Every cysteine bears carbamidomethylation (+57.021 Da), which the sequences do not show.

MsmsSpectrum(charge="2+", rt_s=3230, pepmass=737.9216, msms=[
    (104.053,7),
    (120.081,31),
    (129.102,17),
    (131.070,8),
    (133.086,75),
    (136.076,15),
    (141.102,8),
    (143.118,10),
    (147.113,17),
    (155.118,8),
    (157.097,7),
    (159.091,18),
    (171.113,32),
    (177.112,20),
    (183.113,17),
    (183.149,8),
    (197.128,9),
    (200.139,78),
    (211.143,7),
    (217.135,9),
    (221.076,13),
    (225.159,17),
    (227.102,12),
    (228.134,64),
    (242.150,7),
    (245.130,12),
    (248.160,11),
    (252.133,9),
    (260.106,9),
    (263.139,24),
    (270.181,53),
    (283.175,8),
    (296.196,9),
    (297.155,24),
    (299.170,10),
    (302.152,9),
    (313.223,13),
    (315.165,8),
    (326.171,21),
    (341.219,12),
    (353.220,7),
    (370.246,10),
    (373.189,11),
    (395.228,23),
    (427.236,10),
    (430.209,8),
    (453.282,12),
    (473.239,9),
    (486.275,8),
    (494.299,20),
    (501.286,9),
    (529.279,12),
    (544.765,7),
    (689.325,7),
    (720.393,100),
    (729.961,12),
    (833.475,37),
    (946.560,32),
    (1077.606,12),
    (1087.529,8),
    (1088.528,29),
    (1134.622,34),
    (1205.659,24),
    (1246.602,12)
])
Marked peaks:
m/z 147.113: y1
m/z 248.160: y2
m/z 395.228: y3
m/z 494.299: y4
m/z 720.393: y6
m/z 833.475: y7
m/z 946.560: y8
m/z 1077.606: y9
m/z 1134.622: y10
m/z 1205.659: y11
m/z 171.113: b2
m/z 270.181: b3
m/z 341.219: b4
m/z 529.279: b6
m/z 129.102: y1-H2O
m/z 143.118: a2
m/z 313.223: a4
m/z 501.286: a6
m/z 228.134: int GVA
m/z 260.106: int AGM
m/z 302.152: int GML
m/z 326.171: int PEV
m/z 373.189: int AGML
m/z 473.239: int PEVF
m/z 104.053: imm M
m/z 120.081: imm F
Plausible peptides: {"LGVAGMLLPEVFTK": "99%"}
Chemical formula: C69H115N15O18S | Theoretical neutral mass: 1473.8265 Da | Precursor error: +1.4 ppm | Matched intensity: 52% | Residues the ladder does not order: L1-G2, P9-E10

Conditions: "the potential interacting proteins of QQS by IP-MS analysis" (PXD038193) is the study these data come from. The sample comes from Arabidopsis thaliana. The sample: material: anthers; time: flower stage 12-15; genotype: QQS overexpression (35S:QQS-Flag); extract: anti-FLAG immunoprecipitation. The digestion used trypsin. Instrument: LTQ, HCD.